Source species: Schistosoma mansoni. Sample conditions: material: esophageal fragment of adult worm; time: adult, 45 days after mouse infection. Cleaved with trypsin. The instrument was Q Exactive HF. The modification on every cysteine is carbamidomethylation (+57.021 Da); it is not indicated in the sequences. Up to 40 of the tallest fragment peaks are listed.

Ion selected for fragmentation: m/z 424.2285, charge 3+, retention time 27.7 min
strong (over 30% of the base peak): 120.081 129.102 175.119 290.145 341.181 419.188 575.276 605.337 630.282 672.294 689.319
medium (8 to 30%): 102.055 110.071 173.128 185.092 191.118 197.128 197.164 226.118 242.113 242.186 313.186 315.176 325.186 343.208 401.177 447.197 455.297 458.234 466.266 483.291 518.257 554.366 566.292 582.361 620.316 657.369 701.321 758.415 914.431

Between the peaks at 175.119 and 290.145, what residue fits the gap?
The spacing of 115.026 matches aspartate (D), whose residue mass is 115.027.

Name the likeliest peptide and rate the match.
KIPSGVNGVEDR (confidence 99%)

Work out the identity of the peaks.
419.188 -> y3 | 175.119 -> y1 | 575.276 -> y5 | 689.319 -> y6 | 290.145 -> y2 | 672.294 -> y6-NH3 | 341.181 -> internal PSGV | 483.291 -> b5 | 242.113 -> internal PSG | 518.257 -> y4 | 401.177 -> y3-H2O | 554.366 -> a6 | 914.431 -> y9-H2O | 455.297 -> a5 | 582.361 -> b6 | 242.186 -> b2 | 102.055 -> Imm-E | 466.266 -> b5-NH3 | 185.092 -> internal PS

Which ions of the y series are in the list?
y1, y2, y3, y4, y5 and y6.

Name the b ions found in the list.
b2, b5 and b6.

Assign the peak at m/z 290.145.
The annotation at m/z 290.145 is y2, which stands for the last 2 residues (DR), charge 1+.

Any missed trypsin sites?
n = 1; after K1.